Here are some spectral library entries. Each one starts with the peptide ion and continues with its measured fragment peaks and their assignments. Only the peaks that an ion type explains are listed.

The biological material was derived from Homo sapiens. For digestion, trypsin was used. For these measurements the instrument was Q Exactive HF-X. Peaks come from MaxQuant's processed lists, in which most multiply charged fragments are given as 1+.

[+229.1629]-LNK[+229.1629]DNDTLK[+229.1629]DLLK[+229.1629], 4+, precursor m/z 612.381
230.171|0.429 = tag ion;315.260|0.039 = a1;343.255|0.045 = b1;376.277|0.292 = y1;489.362|0.078 = y2
602.446|0.117 = y3;717.475|0.042 = y4;929.585|0.160 = b4;1158.656|0.184 = b6;1259.704|0.031 = b7
1288.865|0.128 = y7;1845.074|0.186 = b10;2104.264|0.049 = y12;2446.514|1.000 = p
Probability correct: 99%

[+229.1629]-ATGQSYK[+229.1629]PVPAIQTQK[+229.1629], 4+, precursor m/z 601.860
101.071|0.108 = imm. Q;136.076|0.133 = imm. Y;141.102|0.081 = int(PA-CO);169.098|0.191 = int(PA);169.134|0.117 = int(PV-CO)
197.129|0.069 = int(PV);212.103|0.046 = int(QT-H2O);230.114|0.041 = int(QT);230.171|0.849 = tag ion;282.182|0.044 = int(PAI)
301.209|0.070 = b1;376.276|0.517 = y1;459.278|0.044 = b3;487.309|0.105 = y2-NH3;504.335|0.225 = y2
587.336|0.061 = b4;605.384|0.347 = y3;608.363|0.042 = int(SYK[+229.1629]);674.369|0.087 = b5;715.431|0.100 = y4-H2O
716.415|0.085 = y4-NH3;733.442|0.107 = y4;1166.696|0.274 = a7;1176.679|0.079 = b7-H2O;1194.691|1.000 = b7
1202.719|0.805 = p^2;1291.744|0.122 = b8;1362.818|0.440 = a9;1390.813|0.687 = b9;1487.867|0.047 = b10
1530.908|0.190 = a11;1558.903|0.379 = b11;1671.989|0.037 = b12
Probability correct: 99%

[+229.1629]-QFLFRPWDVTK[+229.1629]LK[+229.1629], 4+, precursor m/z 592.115
112.087|0.025 = imm. R-NH3;120.081|0.143 = imm. F;159.092|0.021 = imm. W;230.171|0.295 = tag ion;330.234|0.033 = a1
358.230|0.100 = b1;376.277|0.160 = y1;399.167|0.047 = int(PWD);489.361|0.061 = y2;505.298|0.143 = b2
618.383|0.138 = b3;765.451|0.038 = b4;846.620|0.025 = y3;893.559|0.031 = a5;921.553|0.101 = b5
947.669|0.057 = y4;1046.737|0.185 = y5;1161.766|0.111 = y6;1319.712|0.182 = b8;1347.844|0.072 = y7
1444.898|0.204 = y8;1583.974|0.034 = y9-NH3;2365.447|1.000 = p
Probability correct: 99%

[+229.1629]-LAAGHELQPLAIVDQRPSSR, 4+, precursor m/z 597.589
101.071|0.056 = imm. Q;102.055|0.064 = imm. E;110.072|0.912 = imm. H;112.087|0.044 = imm. R-NH3;157.134|0.039 = int(LA-CO)
175.119|0.137 = y1;183.150|0.222 = int(PL-CO);185.129|0.054 = int(LA);211.145|0.173 = int(PL);230.171|0.233 = tag ion
242.150|0.032 = int(LQ);282.182|0.243 = int(PLA);315.260|0.038 = a1;343.255|0.089 = b1;395.266|0.046 = int(PLAI)
414.293|0.132 = b2;429.211|0.043 = y4-NH3;446.237|0.252 = y4;485.330|0.181 = b3;542.352|1.000 = b4
651.416|0.629 = a5;679.411|0.907 = b5;712.388|0.085 = y6-H2O;713.371|0.153 = y6-NH3;730.398|0.895 = y6
780.459|0.211 = a6;808.454|0.984 = b6;828.399|0.061 = y7-NH3;921.538|0.173 = b7;927.468|0.106 = y8-NH3
944.496|0.057 = y8;1031.588|0.031 = b8-H2O;1040.554|0.039 = y9-NH3;1049.599|0.132 = b8;1057.579|0.060 = y9
1111.590|0.094 = y10-NH3;1128.616|0.159 = y10;1241.701|0.156 = y11;1321.738|0.046 = y12-NH3;1338.753|0.564 = y12
1449.789|0.111 = y13-NH3;1466.815|0.031 = y13;1579.899|0.047 = y14
Probability correct: 99%